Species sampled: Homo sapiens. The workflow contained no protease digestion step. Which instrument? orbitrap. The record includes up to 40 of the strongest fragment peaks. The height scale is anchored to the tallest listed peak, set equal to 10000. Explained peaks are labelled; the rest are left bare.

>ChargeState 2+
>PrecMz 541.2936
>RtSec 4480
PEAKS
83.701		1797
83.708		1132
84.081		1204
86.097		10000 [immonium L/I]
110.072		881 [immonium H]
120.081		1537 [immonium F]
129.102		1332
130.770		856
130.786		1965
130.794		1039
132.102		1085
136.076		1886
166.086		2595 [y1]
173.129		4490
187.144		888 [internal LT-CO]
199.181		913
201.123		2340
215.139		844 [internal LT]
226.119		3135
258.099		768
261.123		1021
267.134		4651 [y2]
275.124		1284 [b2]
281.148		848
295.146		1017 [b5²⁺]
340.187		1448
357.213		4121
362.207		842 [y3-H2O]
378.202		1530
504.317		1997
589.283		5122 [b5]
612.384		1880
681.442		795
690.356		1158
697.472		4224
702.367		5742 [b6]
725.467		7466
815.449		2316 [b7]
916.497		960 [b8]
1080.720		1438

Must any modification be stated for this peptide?
The answer is no.

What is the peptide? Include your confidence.
HHSNILLTF
Confidence: very strong, 99%
Competing matches: none in contention

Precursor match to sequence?
theoretical_mz=541.2931; error=+0.9 ppm.

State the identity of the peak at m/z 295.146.
The ion b5²⁺ gives the peak at m/z 295.146; it corresponds to the first 5 residues (HHSNI), charge 2+.

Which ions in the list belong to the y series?
y1 and y2.

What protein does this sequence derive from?
Nesprin-2 (SYNE2, Q8WXH0), residues 439 to 447.